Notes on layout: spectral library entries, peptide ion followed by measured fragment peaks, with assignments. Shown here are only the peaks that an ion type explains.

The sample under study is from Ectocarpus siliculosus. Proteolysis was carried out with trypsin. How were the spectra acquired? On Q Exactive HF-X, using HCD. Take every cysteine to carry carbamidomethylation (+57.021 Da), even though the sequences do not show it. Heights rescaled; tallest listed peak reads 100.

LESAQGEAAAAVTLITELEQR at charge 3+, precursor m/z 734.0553
1181.5652   8.2 "b13-18"
1102.6123   27.6 "y9"
1001.5612   21.0 "y8"
999.4683   21.7 "b11"
982.4504   7.6 "b11-17"
981.4583   6.5 "b11-18"
928.4305   20.2 "b10"
888.4771   70.9 "y7"
871.4444   8.6 "y7-17"
857.4077   11.4 "b9"
786.3634   6.5 "b8"
775.3962   100.0 "y6"
758.3752   6.6 "y6-17"
674.3478   27.5 "y5"
628.3428   34.0 "y11-17(2+)"
545.3051   22.6 "y4"
500.2389   12.3 "int. ELEQ"
432.2181   16.1 "y3"
303.1784   18.7 "y2"
243.1333   15.2 "b2"
215.1391   23.5 "a2"
201.1233   26.6 "int. VT"
183.1133   7.7 "int. VT-18"
175.1194   20.0 "y1"
Confidence: 99%

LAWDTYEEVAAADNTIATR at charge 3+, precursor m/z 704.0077
1107.4998   15.5 "b9"
1008.4285   51.8 "b8"
1003.5152   73.9 "y10"
990.4225   13.8 "b8-18"
986.4966   11.1 "y10-17"
932.4787   92.8 "y9"
914.4662   10.8 "y9-18"
879.3861   18.8 "b7"
861.4424   100.0 "y8"
844.4213   15.0 "y8-17"
790.4050   93.4 "y7"
773.3784   18.5 "y7-17"
750.3427   13.8 "b6"
675.3797   57.5 "y6"
658.3552   11.3 "y6-17"
587.2845   13.2 "b5"
561.3359   26.1 "y5"
486.2335   11.2 "b4"
460.2873   39.6 "y4"
347.2033   47.8 "y3"
302.1143   10.6 "int. WD"
276.1665   13.6 "y2"
259.0920   12.0 "int. EE"
215.1386   10.6 "int. TI"
197.1281   12.6 "int. TI-18"
187.1441   23.5 "int. TI-28"
185.1283   17.8 "b2"
175.1190   27.0 "y1"
159.0914   36.8 "imm W"
157.1336   21.3 "a2"
Confidence: 99%

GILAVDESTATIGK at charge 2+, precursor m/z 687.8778
1204.6469   9.9 "y12"
1091.5579   45.2 "y11"
1020.5214   60.9 "y10"
921.4525   78.5 "y9"
903.4401   5.4 "y9-18"
806.4245   21.8 "y8"
677.3838   18.8 "y7"
590.3516   10.3 "y6"
489.3055   11.3 "y5"
454.3034   5.2 "b5"
426.3091   8.1 "a5"
418.2660   22.0 "y4"
355.2339   45.5 "b4"
327.2396   13.8 "a4"
317.2182   17.5 "y3"
284.1971   100.0 "b3"
215.1031   4.1 "int. VD"
204.1344   31.1 "y2"
186.1253   4.5 "y2-18"
185.1287   33.5 "int. LA"
171.1130   76.2 "b2"
157.1338   16.7 "int. LA-28"
147.1130   6.1 "y1"
143.1181   64.2 "a2"
129.1028   9.6 "y1-18"
Confidence: 99%